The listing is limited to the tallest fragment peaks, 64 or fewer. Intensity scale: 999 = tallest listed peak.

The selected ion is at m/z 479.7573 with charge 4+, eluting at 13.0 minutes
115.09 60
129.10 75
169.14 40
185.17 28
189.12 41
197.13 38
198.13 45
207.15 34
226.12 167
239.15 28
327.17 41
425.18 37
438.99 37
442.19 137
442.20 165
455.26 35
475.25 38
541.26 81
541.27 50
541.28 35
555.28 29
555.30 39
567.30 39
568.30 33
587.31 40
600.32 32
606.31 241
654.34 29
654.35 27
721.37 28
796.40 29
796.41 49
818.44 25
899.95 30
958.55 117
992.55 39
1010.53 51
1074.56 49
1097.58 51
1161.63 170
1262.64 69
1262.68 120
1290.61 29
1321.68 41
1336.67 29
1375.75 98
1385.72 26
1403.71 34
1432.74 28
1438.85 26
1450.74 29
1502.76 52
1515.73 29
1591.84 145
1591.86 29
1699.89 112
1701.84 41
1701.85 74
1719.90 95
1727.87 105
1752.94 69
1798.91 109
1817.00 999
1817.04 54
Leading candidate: SIFCLTVMSVDRYLAVV (about even)
Neutral mass: 1915.000 Da
Ions assigned: b13 1515.73; b15 +LA 1699.89; b16 +V 1798.91; b16++ 899.95; y7-NH3 818.44; y10-NH3++ 568.30; p-H2O++++ 475.25

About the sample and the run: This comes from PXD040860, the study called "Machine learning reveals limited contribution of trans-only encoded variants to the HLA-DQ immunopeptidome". Species: Homo sapiens. Sample details: run type: fraction series; strain: IHW09084; material: HLA-homozygous B lymphoblastoid cells; medium: RPMI with 15% fetal bovine serum and sodium pyruvate; extract: HLA-DQ-bound peptides (SPVL3 antibody affinity eluate); fraction: RP-HPLC fraction 21. The peptides went into the measurement without being digested by a protease. Data were collected on TripleTOF 5600.